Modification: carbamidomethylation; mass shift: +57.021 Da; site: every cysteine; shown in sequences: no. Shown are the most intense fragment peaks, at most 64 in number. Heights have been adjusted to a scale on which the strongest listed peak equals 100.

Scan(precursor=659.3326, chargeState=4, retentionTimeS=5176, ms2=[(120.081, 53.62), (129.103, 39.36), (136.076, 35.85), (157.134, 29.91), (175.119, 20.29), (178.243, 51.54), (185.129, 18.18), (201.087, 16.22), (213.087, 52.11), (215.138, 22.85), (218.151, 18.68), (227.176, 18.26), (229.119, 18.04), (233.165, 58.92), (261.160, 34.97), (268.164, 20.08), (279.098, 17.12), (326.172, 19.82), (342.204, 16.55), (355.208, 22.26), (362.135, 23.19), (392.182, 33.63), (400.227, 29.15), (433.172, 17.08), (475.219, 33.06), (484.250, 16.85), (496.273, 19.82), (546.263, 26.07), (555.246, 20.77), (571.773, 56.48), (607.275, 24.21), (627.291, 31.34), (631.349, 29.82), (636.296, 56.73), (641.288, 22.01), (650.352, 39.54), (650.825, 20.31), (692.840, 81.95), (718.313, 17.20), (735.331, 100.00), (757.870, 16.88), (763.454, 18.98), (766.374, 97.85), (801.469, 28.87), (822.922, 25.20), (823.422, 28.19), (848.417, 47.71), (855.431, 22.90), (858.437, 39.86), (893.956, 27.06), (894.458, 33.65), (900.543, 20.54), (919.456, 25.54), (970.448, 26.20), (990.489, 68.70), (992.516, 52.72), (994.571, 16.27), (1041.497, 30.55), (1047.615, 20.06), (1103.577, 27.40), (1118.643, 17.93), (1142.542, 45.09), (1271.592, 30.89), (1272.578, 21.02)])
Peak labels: 218.151: y2, 355.208: y3, 484.250: y4, 855.431: y7, 970.448: y8, 1041.497: y9, 1142.542: y10, 571.773: y10++, 1271.592: y11, 636.296: y11++, 692.840: y12++, 766.374: y13++, 822.922: y14++, 858.437: y15++, 893.956: y16++, 607.275: b5, 735.331: b6, 848.417: b7, 919.456: b8, 990.489: b9, 1103.577: b10, 129.103: y1-H2O, 627.291: y11-H2O++, 757.870: y13-NH3++, 718.313: b6-NH3, 157.134: int. IA-CO, 185.129: int. IA, 233.165: int. IF-CO, 261.160: int. IF, 120.081: imm. F, 136.076: imm. Y, 823.422: y14++ isotope, 894.458: y16++ isotope
Putative peptide: KEGYEQIAAIFLETADNEKEHAK
Assignment confidence: near certain, 99%
Modified residues: none
Calculated mass: 2633.2973 Da
Precursor mass error: +1.5 ppm
Explained intensity: 62%
Backbone bonds with an ion: 15 of 22
Observed mass: 2633.301 Da
Stretches of unproven order: K1-E5, N17-K19, A22-K23

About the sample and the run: Source organism: Moorella thermoacetica ATCC 39073. The sample: strain: ATCC 39073. The proteins underwent trypsin digestion. Data were collected with HCD fragmentation on Orbitrap Fusion Lumos.